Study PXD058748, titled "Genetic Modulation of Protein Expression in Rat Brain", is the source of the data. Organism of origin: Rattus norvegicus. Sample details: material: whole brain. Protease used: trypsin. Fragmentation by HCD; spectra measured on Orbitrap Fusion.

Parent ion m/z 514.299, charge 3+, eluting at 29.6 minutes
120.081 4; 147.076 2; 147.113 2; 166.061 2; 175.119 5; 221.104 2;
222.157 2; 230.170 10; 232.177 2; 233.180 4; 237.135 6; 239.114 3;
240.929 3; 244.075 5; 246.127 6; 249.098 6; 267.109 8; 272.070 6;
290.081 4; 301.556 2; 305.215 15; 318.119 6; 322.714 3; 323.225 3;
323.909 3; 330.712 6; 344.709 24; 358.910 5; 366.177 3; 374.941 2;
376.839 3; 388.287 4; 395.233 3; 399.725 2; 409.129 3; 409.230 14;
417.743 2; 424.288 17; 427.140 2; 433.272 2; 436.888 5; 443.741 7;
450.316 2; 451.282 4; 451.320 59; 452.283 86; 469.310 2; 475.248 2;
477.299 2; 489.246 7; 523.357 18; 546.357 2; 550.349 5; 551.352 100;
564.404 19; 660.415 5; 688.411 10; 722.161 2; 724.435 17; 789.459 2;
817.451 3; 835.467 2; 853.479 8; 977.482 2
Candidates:
1. [TMTpro]-FVHEC[Carbamidomethyl]IK[TMTpro] [99%]
Molecular formula: C58[13C]14H115N13[15N]4O17S
Intensity explained: 78%
Taxon: Rattus norvegicus
Observed mass: 1539.875 Da
Order taken from the database: none
Annotated peaks: y1 = 451.32; y2 = 564.40; y3 = 724.44; y4 = 853.48; b1 = 452.28; b2 = 551.35; b3 = 688.41; b3^2 = 344.71; b4 = 817.45; b4^2 = 409.23; b5 = 977.48; b5^2 = 489.25; y4-H2O = 835.47; a1 = 424.29; a2 = 523.36; a3 = 660.42; a4 = 789.46; int. VH = 237.14; int. HE-CO = 239.11; int. HE-H2O = 249.10; int. HE = 267.11; int. EC[Carbamidomethyl]-H2O = 272.07; int. EC[Carbamidomethyl] = 290.08; int. VHE = 366.18; int. HEC[Carbamidomethyl]-H2O = 409.13; int. HEC[Carbamidomethyl] = 427.14; F immonium = 120.08; intact tag = 305.22